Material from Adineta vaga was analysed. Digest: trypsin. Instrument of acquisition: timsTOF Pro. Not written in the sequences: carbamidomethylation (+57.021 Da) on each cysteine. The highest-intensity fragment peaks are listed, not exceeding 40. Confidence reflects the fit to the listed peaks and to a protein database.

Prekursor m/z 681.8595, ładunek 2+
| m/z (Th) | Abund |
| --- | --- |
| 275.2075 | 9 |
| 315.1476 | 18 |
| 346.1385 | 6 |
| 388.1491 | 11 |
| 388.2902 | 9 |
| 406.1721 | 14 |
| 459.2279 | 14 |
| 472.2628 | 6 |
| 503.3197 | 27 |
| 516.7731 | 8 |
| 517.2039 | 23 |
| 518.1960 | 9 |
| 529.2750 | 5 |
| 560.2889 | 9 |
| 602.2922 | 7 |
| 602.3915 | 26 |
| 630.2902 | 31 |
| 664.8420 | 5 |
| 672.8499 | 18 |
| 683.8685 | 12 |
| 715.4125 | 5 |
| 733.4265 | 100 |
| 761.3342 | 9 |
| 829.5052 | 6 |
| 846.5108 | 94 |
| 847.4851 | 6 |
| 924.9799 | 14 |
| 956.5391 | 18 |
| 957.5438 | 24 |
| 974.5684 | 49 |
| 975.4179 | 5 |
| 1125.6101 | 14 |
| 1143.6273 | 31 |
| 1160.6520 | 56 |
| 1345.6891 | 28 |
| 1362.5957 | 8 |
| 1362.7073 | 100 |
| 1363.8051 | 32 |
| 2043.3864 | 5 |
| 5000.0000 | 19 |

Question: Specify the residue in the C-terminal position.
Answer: It is lysine (K).

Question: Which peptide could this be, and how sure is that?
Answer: SDWQLMVDLKK (99%)

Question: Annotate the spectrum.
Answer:
* 1362.7073 = parent
* 733.4265 = y6
* 846.5108 = y7
* 1160.6520 = y9
* 974.5684 = y8
* 630.2902 = b5
* 1143.6273 = y9-NH3
* 503.3197 = y4
* 602.3915 = y5
* 957.5438 = y8-NH3
* 517.2039 = b4
* 315.1476 = internal WQ
* 672.8499 = parent-H2O++
* 459.2279 = internal LMVD
* 388.2902 = y3
* 761.3342 = b6
* 275.2075 = y2
* 602.2922 = a5
* 715.4125 = y6-H2O
* 975.4179 = b8

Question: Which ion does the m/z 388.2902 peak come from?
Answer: The signal at m/z 388.2902 is annotated y3: the last 3 residues (LKK), charge 1+.

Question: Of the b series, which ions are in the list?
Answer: b4, b5, b6 and b8.

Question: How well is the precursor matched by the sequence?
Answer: Theory gives m/z 681.8579; the error is then +2.3 ppm.